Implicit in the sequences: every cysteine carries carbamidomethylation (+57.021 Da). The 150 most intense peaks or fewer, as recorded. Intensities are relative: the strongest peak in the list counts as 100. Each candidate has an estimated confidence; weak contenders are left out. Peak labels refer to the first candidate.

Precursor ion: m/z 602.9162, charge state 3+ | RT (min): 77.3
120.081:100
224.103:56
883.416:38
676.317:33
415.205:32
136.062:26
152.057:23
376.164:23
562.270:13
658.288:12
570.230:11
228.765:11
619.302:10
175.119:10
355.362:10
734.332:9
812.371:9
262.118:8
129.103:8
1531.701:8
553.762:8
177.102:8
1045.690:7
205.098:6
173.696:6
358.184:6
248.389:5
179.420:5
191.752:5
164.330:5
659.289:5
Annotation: 120.081 = immonium F, 676.317 = y7-98, 415.205 = y4-98, 376.164 = b4, 562.270 = y5-98, 570.230 = b7-17, 619.302 = y6-98, 175.119 = y1, 734.332 = b8, 262.118 = b3, 177.102 = a2, 205.098 = b2, 358.184 = y3-98
Match: FGGNPGGFGNQGGFGNS(+79.97)R (confidence 99%)
Modifications: phosphorylation on S17
Formula: C74H104N25O27P
Precursor error: -0.2 ppm
Intensity explained: 52%
Cleavages seen: 5 of 17
Source protein: TAR DNA-binding protein 43 (TARDBP, Q13148)
Protein positions: 276-293

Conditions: The sample under study is from Homo sapiens. Conditions of this sample: strain: Nalm-6; material: leukaemia cells isolated from co-culture; health: acute lymphoblastic leukaemia; medium: RPMI 1640 with 10% FBS; extract: phosphopeptides (TiO2 enrichment). Proteolysis: trypsin. For these measurements the instrument was Q Exactive.